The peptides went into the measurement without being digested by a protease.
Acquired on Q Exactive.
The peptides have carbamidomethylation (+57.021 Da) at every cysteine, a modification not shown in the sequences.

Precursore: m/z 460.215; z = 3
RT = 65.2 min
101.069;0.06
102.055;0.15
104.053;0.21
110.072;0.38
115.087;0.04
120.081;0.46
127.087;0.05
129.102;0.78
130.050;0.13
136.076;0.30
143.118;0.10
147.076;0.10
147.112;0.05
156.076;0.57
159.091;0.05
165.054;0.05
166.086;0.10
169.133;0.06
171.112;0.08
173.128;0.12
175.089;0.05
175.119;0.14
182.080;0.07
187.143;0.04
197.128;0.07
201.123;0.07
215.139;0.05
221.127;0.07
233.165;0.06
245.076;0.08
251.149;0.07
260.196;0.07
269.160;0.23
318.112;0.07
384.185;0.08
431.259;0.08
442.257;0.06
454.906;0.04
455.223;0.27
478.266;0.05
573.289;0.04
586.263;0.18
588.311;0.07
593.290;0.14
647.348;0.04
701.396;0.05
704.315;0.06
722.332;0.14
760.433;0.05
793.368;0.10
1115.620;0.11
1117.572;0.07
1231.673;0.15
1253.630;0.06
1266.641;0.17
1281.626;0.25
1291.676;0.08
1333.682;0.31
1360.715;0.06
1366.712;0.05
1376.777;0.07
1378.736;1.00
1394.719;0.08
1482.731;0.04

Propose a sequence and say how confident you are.
KTTFDEAMADLH, probability 99%

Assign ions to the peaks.
102.055 imm. E; 104.053 imm. M; 110.072 imm. H; 120.081 imm. F; 156.076 y1; 251.149 y2-18; 269.160 y2; 318.112 MAD internal; 384.185 y3; 455.223 y4; 478.266 b4; 586.263 y5; 593.290 b5; 704.315 b6-18; 722.332 b6; 793.368 b7

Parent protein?
14-3-3 protein sigma (Sfn, O70456), residues 195 to 206.